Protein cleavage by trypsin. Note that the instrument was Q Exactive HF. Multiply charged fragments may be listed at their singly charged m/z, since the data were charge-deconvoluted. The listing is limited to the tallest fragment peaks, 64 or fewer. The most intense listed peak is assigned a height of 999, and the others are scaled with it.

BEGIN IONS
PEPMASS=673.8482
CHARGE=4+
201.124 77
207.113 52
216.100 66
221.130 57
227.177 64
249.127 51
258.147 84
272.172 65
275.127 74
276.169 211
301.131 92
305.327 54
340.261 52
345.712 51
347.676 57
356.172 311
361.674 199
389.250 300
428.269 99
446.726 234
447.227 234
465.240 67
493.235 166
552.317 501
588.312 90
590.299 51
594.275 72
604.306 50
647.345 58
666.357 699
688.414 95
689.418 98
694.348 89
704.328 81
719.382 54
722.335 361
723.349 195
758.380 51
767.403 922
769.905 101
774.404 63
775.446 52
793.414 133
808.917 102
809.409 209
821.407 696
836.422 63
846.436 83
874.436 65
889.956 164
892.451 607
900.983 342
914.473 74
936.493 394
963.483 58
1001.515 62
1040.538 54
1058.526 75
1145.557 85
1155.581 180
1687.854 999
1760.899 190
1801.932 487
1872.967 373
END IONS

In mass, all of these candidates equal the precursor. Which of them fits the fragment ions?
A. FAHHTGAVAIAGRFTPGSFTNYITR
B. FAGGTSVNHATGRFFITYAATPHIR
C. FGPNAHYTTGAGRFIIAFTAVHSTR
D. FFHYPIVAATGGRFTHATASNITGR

The answer is FAHHTGAVAIAGRFTPGSFTNYITR, option A. Matched b and y ions: 24 for A, 0 for B, 2 for C and 1 for D.

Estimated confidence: 99%
Peak identities:
* 276.169 = y2
* 389.250 = y3
* 552.317 = y4
* 666.357 = y5
* 767.403 = y6
* 914.473 = y7
* 1001.515 = y8
* 1058.526 = y9
* 1155.581 = y10
* 808.917 = y14^2
* 1687.854 = y15
* 900.983 = y16^2
* 936.493 = y17^2
* 356.172 = b3
* 493.235 = b4
* 594.275 = b5
* 722.335 = b7
* 361.674 = b7^2
* 821.407 = b8
* 892.451 = b9
* 446.726 = b9^2
* 846.436 = b17^2
* 889.956 = b18^2
* 963.483 = b19^2
* 704.328 = b7-H2O
* 874.436 = b9-H2O
* 809.409 = b16-NH3^2
* 1760.899 = b18-H2O
* 793.414 = a8
* 216.100 = TN internal
* 275.127 = HH internal
* 447.227 = b9^2 M+1